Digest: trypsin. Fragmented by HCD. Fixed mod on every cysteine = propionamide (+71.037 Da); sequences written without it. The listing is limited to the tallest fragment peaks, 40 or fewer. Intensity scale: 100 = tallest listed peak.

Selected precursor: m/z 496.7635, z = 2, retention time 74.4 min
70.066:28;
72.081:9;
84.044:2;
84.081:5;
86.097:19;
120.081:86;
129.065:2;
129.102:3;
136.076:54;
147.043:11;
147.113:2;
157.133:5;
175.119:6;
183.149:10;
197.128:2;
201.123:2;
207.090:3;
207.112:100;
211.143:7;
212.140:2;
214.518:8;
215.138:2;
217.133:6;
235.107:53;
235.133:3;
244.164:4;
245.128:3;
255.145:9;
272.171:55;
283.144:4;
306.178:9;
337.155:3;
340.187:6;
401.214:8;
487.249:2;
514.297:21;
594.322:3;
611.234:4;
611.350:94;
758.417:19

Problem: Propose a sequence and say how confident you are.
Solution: AYFPLEPR
P(correct): 99%

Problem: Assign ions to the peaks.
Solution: 175.119 y1+ +R | 272.171 y2+ +P | 401.214 y3+ +E | 514.297 y4+ +L | 611.350 y5+ +P | 306.178 y5++ | 758.417 y6+ +F | 235.107 b2+ +AY | 255.145 y2-NH3+ | 594.322 y5-NH3+ | 207.112 a2+ | 183.149 int(PL-CO) | 211.143 int(PL) | 217.133 int(FP-CO) | 245.128 int(FP) | 340.187 int(PLE) | 70.066 Imm-P | 84.044 Imm-E-H2O | 86.097 Imm-L/I | 120.081 Imm-F | 136.076 Imm-Y

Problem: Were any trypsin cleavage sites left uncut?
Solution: Count: 0.

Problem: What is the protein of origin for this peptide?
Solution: Cytochrome-b5 reductase (PANT1444_LOCUS8940, A0A7S0HJW1, Phaeocystis antarctica), residues 27 to 34; the same sequence is also encoded elsewhere (other genes: 1).